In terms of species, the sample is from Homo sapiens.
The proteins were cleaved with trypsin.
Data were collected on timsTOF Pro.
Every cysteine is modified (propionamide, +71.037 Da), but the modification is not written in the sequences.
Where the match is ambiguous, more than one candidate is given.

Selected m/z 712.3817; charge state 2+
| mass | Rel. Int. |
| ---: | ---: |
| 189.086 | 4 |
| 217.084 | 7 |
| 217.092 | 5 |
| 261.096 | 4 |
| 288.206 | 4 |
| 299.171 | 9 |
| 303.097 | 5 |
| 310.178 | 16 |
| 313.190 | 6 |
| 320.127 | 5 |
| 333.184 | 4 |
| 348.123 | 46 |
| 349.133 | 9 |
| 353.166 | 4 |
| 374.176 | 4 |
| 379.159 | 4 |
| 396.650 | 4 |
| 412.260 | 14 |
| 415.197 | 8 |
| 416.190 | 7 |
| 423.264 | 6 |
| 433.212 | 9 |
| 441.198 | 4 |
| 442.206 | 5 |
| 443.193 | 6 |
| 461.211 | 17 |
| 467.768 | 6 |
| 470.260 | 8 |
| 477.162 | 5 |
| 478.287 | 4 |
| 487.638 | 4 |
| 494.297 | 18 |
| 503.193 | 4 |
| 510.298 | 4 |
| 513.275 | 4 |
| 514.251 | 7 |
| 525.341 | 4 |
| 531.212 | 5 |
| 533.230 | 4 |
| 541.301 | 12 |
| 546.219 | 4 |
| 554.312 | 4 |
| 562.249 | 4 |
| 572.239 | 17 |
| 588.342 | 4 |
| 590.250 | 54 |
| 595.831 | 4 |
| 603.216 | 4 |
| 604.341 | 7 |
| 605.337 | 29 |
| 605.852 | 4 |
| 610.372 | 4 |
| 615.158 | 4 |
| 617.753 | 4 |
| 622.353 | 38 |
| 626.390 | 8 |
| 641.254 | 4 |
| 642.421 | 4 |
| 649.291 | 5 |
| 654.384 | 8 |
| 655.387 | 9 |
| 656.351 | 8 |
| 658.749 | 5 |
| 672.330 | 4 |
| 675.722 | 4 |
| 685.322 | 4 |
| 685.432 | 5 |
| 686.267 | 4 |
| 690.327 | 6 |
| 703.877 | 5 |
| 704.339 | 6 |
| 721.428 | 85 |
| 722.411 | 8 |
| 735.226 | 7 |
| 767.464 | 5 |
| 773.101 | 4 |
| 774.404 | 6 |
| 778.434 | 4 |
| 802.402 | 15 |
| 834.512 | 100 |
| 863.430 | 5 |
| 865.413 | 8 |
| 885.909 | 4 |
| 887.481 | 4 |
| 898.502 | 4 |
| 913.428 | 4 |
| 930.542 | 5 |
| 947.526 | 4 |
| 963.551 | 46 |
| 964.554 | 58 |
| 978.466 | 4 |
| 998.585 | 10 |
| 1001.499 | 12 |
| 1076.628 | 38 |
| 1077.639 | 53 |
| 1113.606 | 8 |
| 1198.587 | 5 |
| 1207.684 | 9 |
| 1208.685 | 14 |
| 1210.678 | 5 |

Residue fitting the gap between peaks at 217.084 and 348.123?
The two peaks differ by 131.039; this matches methionine (M), residue mass 131.040.

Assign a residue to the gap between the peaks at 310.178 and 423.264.
The gap comes to 113.086. The residue that fits is leucine or isoleucine (L/I), residue mass 113.084.

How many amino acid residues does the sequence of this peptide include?
12 amino acid residues.

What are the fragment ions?
* 310.18 = y2 +YK
* 423.26 = y3 +I
* 494.30 = y4 +A
* 622.35 = y5 +Q
* 721.43 = y6 +V
* 834.51 = y7 +I
* 963.55 = y8 +E
* 1076.63 = y9 +L
* 1207.68 = y10 +M
* 604.34 = y10(2+)
* 217.08 = b2 +SE
* 348.12 = b3 +M
* 461.21 = b4 +L
* 590.25 = b5 +E
* 802.40 = b7 +IV
* 1001.50 = b9 +QA
* 605.34 = y5-NH3
* 595.83 = y10-NH3(2+)
* 443.19 = b4-H2O
* 572.24 = b5-H2O
* 685.32 = b6-H2O
* 913.43 = b8-NH3
* 189.09 = a2
* 320.13 = a3
* 433.21 = a4
* 774.40 = a7
* 703.88 = precursor-NH3(2+)
* 299.17 = VQA internal
* 313.19 = QAI internal
* 374.18 = EML internal
* 470.26 = EIVQ internal

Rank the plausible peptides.
SEMLEIVQAIYK [99%]